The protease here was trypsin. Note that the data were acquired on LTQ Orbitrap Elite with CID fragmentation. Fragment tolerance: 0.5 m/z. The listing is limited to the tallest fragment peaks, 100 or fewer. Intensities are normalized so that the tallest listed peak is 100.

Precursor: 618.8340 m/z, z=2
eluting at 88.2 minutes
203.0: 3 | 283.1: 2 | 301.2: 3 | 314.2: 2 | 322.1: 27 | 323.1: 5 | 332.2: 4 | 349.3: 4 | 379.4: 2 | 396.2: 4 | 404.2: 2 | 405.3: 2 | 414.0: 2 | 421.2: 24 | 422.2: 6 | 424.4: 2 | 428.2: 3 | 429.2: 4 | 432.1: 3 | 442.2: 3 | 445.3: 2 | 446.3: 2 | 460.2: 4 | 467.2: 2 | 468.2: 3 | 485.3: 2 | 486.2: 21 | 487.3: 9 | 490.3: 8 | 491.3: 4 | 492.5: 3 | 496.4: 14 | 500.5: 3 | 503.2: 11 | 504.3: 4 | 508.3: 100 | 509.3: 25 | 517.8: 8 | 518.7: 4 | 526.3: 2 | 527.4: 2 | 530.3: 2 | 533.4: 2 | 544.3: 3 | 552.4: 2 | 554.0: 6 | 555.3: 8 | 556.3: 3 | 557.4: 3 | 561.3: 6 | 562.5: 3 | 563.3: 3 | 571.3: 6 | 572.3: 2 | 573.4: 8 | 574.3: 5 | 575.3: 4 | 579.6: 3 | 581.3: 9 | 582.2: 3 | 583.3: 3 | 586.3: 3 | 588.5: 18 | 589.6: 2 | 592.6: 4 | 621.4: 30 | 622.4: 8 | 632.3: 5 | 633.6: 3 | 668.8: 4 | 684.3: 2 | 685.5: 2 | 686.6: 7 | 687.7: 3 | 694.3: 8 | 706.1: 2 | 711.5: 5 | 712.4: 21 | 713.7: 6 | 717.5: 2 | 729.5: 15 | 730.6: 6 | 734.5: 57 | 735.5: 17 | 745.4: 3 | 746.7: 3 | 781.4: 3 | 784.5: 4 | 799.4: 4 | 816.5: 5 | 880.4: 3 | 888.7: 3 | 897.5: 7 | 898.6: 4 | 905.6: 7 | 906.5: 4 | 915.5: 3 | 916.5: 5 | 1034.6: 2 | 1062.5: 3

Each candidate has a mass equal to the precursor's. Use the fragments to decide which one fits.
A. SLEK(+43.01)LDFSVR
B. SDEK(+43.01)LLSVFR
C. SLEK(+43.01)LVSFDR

Option B. Looking at matched b and y ions, we get 5 for A, 16 for B and 4 for C.

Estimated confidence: probable, 90%
Marked peaks: 203.0 b2; 322.1 y2; 404.2 y3-17; 421.2 y3; 422.2 y3 isotope; 486.2 b4-17; 487.3 b4-17 isotope; 490.3 y4-18; 503.2 b4; 504.3 b4 isotope; 508.3 y4; 509.3 y4 isotope; 517.8 y8^2; 621.4 y5; 622.4 y5 isotope; 712.4 b6-17; 717.5 y6-17; 729.5 b6; 730.6 b6 isotope; 734.5 y6; 735.5 y6 isotope; 799.4 b7-17; 897.5 b8-18; 905.6 y7; 906.5 y7 isotope; 915.5 b8; 1062.5 b9